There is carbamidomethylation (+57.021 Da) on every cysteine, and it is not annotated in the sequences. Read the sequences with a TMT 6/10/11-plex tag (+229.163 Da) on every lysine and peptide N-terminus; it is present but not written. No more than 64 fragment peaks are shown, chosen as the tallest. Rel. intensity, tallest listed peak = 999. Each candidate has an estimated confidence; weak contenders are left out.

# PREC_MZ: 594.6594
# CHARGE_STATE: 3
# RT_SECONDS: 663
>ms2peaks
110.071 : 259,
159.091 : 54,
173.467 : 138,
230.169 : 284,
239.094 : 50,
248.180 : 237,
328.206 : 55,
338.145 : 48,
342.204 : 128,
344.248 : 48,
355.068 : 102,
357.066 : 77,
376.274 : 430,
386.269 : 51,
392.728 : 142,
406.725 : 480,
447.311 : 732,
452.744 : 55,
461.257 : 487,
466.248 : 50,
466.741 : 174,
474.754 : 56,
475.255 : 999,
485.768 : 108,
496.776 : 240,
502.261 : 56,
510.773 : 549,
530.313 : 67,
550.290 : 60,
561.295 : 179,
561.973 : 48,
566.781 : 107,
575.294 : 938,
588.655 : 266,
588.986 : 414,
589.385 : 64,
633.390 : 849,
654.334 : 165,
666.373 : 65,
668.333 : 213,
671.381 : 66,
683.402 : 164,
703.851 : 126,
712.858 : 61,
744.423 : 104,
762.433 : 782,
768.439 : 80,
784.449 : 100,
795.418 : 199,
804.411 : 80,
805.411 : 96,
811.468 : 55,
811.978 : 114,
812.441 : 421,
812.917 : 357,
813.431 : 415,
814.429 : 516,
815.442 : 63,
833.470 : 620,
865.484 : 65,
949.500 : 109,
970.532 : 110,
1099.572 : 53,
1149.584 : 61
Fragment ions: {"376.27": "y1 +K", "447.31": "y2 +A", "633.39": "y3 +W", "762.43": "y4 +E", "833.47": "y5 +A", "970.53": "y6 +H", "485.77": "y6²⁺", "1099.57": "y7 +E", "550.29": "y7²⁺", "386.27": "b1 +R", "683.40": "b4 +APE", "342.20": "b4²⁺", "812.44": "b5 +E", "406.73": "b5²⁺", "949.50": "b6 +H", "475.26": "b6²⁺", "510.77": "b7²⁺ +A", "1149.58": "b8 +E", "575.29": "b8²⁺", "668.33": "b9²⁺ +W", "703.85": "b10²⁺ +A", "744.42": "y4-H2O", "654.33": "y9-H2O²⁺", "666.37": "b4-NH3", "795.42": "b5-NH3", "466.25": "b6-H2O²⁺", "466.74": "b6-NH3²⁺", "502.26": "b7-NH3²⁺", "566.78": "b8-NH3²⁺", "784.45": "a5", "588.66": "precursor-H2O³⁺", "588.99": "precursor-NH3³⁺", "338.15": "internal-EHA", "110.07": "immonium H", "159.09": "immonium W", "230.17": "tag ion"}
Interpretation: RAPEEHAEWAK (prob. 99%)
Modifications: only the fixed ones; Elemental formula: C74[13C]8H126N20[15N]2O22; Calculated monoisotopic mass: 1780.9626 Da; Observed mass: 1780.956 Da; Order not shown by the fragments: A2-E4

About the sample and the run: The sample comes from Thermochaetoides thermophila. Recorded for this sample: strain: CGMCC 3.17990; material: mycelium; medium: CCM medium; time: 3 days growth; temperature: 30, 50 and 55 °C mixed in one TMT set; fraction: 10. Digestion of the proteins employed trypsin. The measurements used Q Exactive Plus as the mass spectrometer and HCD for fragmentation.